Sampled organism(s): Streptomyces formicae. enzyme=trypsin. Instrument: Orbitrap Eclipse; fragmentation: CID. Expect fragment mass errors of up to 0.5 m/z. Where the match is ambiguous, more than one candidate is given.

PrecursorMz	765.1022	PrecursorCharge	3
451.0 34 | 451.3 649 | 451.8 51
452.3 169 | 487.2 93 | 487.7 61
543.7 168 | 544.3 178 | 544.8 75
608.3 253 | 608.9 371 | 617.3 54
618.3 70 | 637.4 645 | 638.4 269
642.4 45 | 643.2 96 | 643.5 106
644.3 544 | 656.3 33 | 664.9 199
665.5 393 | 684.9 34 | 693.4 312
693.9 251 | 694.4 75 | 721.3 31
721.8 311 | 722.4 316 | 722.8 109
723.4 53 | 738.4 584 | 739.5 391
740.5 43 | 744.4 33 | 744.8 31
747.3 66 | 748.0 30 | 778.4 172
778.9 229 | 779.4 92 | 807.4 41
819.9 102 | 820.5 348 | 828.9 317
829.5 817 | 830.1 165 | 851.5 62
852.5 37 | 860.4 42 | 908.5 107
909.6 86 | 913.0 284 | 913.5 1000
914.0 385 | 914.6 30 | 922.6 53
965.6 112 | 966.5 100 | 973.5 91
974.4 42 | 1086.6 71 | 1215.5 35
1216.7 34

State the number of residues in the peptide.
15 residues.

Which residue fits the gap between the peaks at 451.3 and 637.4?
With a residue mass of 186.1, tryptophan (W) matches the gap of 186.1.

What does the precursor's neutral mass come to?
The m/z less the proton mass (1.00728), all multiplied by 3, is 2292.285 Da.

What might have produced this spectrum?
* [+304.2071]-DPVDELIELGGITWK[+304.2071] | very strong, 99%

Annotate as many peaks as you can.
ion	m/z
b13++	829.5
y1	451.3
y2	637.4
y3	738.4
b11++	722.4
b10++	693.4
b14-H2O++	913.0
y2 isotope	638.4
b8++	608.3
b12++	778.9
b9++	664.9
b7++	544.3
y6	965.6
y5	908.5
b13-H2O++	819.9
b6	973.5
b7	1086.6
y4	851.5
b6 isotope	974.4
b5	860.4
y4 isotope	852.5
b8	1215.5
b8 isotope	1216.7

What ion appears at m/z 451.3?
The ion y1 accounts for m/z 451.3: the last residue (K), charge 1+.